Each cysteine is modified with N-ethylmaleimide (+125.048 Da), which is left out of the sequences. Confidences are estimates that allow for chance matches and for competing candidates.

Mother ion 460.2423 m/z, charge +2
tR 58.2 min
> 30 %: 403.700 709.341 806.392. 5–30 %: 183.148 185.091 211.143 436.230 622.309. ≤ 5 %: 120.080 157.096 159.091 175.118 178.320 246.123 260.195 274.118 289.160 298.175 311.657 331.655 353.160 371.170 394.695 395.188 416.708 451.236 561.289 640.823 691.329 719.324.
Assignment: LPSWFNR
ID confidence: 99%
Could also be: n/a
Precursor mass error: -1.2 ppm
Backbone bonds with an ion: 6 of 6
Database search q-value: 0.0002
Residues the ladder does not order: none
Peaks accounted for: 120.080 Imm-F; 157.096 internal-PS-CO; 159.091 Imm-W; 175.118 y1; 183.148 a2; 185.091 internal-PS; 211.143 b2; 246.123 internal-SW-CO; 274.118 internal-SW; 289.160 y2; 298.175 b3; 311.657 y4(2+); 353.160 internal-PSW-H2O; 371.170 internal-PSW; 394.695 y6-H2O(2+); 395.188 y6-NH3(2+); 403.700 y6(2+); 436.230 y3; 451.236 precursor-H2O(2+); 622.309 y4; 691.329 y5-H2O; 709.341 y5; 806.392 y6

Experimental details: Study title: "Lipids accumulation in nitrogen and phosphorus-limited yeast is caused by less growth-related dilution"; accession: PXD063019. Organisms in this study: Yarrowia lipolytica and Rhodotorula toruloides. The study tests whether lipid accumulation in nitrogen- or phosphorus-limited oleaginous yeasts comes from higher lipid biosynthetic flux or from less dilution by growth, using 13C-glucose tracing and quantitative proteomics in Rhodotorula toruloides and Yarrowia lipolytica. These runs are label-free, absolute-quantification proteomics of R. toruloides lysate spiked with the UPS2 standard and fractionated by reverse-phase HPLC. Sample conditions: strain: IFO0880; material: cells; method: label-free data-dependent acquisition, Orbitrap Fusion Lumos. Digestion was done with trypsin. Which fragmentation method? HCD.